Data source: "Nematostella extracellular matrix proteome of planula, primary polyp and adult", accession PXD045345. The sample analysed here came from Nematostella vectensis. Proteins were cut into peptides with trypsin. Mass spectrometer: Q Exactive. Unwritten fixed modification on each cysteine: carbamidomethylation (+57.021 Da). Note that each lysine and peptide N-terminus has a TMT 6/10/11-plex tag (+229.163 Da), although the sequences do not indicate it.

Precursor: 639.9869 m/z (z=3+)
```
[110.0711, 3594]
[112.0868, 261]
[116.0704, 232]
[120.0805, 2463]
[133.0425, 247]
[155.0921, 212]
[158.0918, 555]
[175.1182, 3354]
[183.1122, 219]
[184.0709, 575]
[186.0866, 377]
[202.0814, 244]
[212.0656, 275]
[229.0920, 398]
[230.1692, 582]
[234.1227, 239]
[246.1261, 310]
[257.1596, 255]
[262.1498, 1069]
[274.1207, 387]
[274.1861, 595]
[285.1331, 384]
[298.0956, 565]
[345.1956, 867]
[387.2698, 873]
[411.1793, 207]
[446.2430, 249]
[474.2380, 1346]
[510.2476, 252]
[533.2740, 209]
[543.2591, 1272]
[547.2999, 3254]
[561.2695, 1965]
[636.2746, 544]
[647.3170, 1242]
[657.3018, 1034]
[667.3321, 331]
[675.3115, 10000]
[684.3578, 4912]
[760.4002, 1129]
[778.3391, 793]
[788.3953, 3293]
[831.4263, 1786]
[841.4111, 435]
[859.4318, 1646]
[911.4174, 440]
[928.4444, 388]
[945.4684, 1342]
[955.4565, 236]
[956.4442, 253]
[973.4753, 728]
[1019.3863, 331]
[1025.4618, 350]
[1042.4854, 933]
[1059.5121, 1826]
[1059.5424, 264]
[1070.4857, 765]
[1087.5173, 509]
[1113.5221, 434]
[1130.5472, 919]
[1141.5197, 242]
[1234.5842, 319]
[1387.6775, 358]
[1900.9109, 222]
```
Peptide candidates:
1. DESNLANNFHCLVR 0.99
Elemental formula: C78[13C]4H129N24[15N]O26S; Theoretical neutral mass: 1916.9366 Da; Precursor error: +1.2 ppm; Protein match: Uncharacterized protein (NEMVEDRAFT_v1g233699, A7SXL2); Residues: 197-210; Species: Nematostella vectensis; Neutral mass: 1916.939 Da
Ion assignments:
immonium H: 110.0711
immonium R-17: 112.0868
immonium F: 120.0805
immonium C(cam): 133.0425
y1-17: 158.0918
y1: 175.1182
int SN-18: 184.0709
int AN: 186.0866
int SN: 202.0814
int NN: 229.0920
cleaved tag: 230.1692
int CL-28: 246.1261
y2-17: 257.1596
int CL: 274.1207
y2: 274.1861
int FH: 285.1331
int HC: 298.0956
b1: 345.1956
y3: 387.2698
int HCL: 411.1793
a2: 446.2430
b2: 474.2380
int HCLV: 510.2476
a3: 533.2740
b3-18: 543.2591
y4: 547.2999
b3: 561.2695
a4: 647.3170
b4-18: 657.3018
y5-17: 667.3321
b4: 675.3115
y5: 684.3578
a5: 760.4002
b5: 788.3953
y6: 831.4263
b6: 859.4318
y7-17: 928.4444
y7: 945.4684
b7-18: 955.4565
b7-17: 956.4442
b7: 973.4753
y8-17: 1042.4854
y8: 1059.5121
b8-17: 1070.4857
b8: 1087.5173
y9-17: 1113.5221
y9: 1130.5472
b9: 1234.5842